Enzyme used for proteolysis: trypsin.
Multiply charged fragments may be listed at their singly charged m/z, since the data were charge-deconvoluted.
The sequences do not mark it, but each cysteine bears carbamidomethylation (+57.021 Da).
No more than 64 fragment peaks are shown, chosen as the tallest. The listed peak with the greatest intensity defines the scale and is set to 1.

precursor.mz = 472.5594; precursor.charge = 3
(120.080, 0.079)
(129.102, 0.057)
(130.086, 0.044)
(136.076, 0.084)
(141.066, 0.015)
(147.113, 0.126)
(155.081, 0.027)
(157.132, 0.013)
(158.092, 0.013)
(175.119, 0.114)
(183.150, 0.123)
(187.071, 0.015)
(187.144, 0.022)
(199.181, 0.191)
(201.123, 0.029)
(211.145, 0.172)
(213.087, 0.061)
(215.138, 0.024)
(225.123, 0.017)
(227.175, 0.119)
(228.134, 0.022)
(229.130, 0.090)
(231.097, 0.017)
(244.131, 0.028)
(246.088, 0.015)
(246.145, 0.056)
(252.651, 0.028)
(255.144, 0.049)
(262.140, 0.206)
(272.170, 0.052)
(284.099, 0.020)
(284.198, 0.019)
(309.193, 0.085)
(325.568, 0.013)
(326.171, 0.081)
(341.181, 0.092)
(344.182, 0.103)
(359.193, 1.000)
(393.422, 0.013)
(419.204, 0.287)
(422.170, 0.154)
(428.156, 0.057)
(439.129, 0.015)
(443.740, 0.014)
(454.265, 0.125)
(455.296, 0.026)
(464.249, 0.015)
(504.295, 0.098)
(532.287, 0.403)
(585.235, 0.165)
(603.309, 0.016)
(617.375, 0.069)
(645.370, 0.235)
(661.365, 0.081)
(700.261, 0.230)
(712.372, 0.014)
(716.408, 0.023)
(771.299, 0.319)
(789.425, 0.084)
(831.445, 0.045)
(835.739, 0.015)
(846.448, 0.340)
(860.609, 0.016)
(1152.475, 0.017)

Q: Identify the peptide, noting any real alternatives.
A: FRDILADYCDK
Probability correct: 99%

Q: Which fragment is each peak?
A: 120.080 (imm. F) | 129.102 (y(1)-H2O) | 130.086 (y(1)-NH3) | 136.076 (imm. Y) | 147.113 (y(1)) | 244.131 (y(2)-H2O) | 262.140 (y(2)) | 419.204 (b(3)) | 422.170 (y(3)) | 439.129 (internal DYC) | 504.295 (a(4)) | 532.287 (b(4)) | 585.235 (y(4)) | 617.375 (a(5)) | 645.370 (b(5)) | 700.261 (y(5)) | 716.408 (b(6)) | 771.299 (y(6)) | 831.445 (b(7))

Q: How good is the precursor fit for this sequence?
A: We calculate m/z 472.5590, so the error is +0.9 ppm.

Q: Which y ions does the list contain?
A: y1, y2, y3, y4, y5 and y6.